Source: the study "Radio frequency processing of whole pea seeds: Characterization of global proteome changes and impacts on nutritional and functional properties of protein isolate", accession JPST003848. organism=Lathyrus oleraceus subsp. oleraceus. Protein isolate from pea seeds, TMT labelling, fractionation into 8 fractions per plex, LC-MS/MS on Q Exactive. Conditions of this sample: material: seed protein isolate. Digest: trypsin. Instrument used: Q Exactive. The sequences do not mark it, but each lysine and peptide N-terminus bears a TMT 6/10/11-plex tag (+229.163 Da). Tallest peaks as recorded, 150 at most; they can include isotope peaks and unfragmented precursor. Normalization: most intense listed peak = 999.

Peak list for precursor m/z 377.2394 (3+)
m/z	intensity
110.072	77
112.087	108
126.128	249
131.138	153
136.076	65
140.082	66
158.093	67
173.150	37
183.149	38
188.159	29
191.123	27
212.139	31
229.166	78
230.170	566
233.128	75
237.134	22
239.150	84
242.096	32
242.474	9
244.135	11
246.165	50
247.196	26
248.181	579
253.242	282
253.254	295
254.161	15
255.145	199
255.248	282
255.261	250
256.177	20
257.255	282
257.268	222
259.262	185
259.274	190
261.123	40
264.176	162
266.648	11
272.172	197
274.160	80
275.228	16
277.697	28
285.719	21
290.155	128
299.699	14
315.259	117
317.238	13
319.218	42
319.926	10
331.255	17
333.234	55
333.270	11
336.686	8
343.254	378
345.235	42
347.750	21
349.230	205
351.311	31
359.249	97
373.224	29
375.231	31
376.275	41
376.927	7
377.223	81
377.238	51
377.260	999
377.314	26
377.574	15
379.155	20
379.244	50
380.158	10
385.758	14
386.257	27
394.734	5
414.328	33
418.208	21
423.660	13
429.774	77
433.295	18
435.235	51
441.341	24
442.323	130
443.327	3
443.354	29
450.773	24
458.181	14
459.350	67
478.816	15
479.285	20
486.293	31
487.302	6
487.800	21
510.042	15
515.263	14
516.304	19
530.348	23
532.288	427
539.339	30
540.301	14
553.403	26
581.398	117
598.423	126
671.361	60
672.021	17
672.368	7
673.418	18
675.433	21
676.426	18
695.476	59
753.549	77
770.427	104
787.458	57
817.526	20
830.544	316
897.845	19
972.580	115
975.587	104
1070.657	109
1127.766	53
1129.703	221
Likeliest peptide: LVRPYPR
P(correct): 0.98
Modified residues: only the fixed ones
Chemical formula: C50[13C]4H89N14[15N]O11
Precursor mass error: -0.6 ppm
Precursor neutral mass: 1128.696 Da
Residues the ladder does not order: P6-R7
Ions assigned: immonium R-17 at 112.09; reporter at 126.13; reporter at 131.14; immonium Y at 136.08; y1-17 at 158.09; whole tag at 230.17; y2-18 at 254.16; y2-17 at 255.15; y4^2+ at 266.65; y2 at 272.17; a1 at 315.26; b1 at 343.25; precursor^3+ at 377.24; precursor^3+ 13C at 377.57; a2 at 414.33; y3-17 at 418.21; b5^2+ at 429.77; y3 at 435.24; b2 at 442.32; b2 13C at 443.33; y4-17 at 515.26; y4 at 532.29; b3-17 at 581.40; b3 at 598.42; y5-17 at 671.36; y5-17 13C at 672.37; b4 at 695.48; y6-17 at 770.43; y6 at 787.46; precursor at 1129.70